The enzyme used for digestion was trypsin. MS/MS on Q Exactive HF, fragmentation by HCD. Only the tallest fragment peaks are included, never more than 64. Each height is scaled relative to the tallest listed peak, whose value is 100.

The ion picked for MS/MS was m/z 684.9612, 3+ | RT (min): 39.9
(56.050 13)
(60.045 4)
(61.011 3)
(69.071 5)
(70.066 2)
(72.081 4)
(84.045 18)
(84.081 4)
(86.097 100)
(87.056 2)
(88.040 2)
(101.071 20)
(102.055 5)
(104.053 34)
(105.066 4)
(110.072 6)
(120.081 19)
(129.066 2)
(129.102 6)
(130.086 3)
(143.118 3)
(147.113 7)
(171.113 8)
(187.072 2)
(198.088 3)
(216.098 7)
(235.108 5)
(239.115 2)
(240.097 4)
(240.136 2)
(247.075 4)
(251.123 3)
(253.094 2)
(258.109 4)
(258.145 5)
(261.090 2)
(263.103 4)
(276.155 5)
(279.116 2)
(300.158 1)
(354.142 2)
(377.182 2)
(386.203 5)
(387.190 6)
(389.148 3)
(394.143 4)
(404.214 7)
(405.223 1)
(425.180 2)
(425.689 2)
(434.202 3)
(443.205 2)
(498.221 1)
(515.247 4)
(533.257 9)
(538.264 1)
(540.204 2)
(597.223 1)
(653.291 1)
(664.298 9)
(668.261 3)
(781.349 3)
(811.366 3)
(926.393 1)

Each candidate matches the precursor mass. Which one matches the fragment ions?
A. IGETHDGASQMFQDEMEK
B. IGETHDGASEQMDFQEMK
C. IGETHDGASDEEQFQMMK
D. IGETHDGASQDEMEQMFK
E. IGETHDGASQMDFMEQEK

IGETHDGASQMDFMEQEK, labeled E. In terms of matched b and y ions, the counts are 8 for A, 6 for B, 6 for C, 6 for D and 12 for E.

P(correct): 0.99
Assignments: 60.045 (imm. S) | 84.045 (imm. E-H2O) | 84.081 (imm. K-NH3) | 86.097 (imm. L/I) | 88.040 (imm. D) | 101.071 (imm. Q) | 102.055 (imm. E) | 104.053 (imm. M) | 110.072 (imm. H) | 120.081 (imm. F) | 129.066 (int(GA)) | 129.102 (y1-H2O) | 130.086 (y1-NH3) | 143.118 (a2) | 147.113 (y1) | 171.113 (b2) | 187.072 (int(GE)) | 198.088 (int(SQ-H2O)) | 216.098 (int(SQ)) | 235.108 (int(DF-CO)) | 239.115 (int(TH)) | 240.097 (int(EQ-H2O)) | 247.075 (int(MD)) | 251.123 (int(FM-CO)) | 253.094 (int(HD)) | 258.109 (int(EQ)) | 258.145 (y2-H2O) | 261.090 (int(ME)) | 263.103 (int(DF)) | 276.155 (y2) | 279.116 (int(FM)) | 300.158 (b3) | 354.142 (int(THD)) | 386.203 (y3-H2O) | 387.190 (y3-NH3) | 389.148 (int(MEQ)) | 394.143 (int(MDF)) | 404.214 (y3) | 425.180 (int(GETH)) | 425.689 (b9-H2O^2) | 515.247 (y4-H2O) | 533.257 (y4) | 538.264 (b5) | 653.291 (b6) | 664.298 (y5) | 781.349 (b8) | 811.366 (y6) | 926.393 (y7)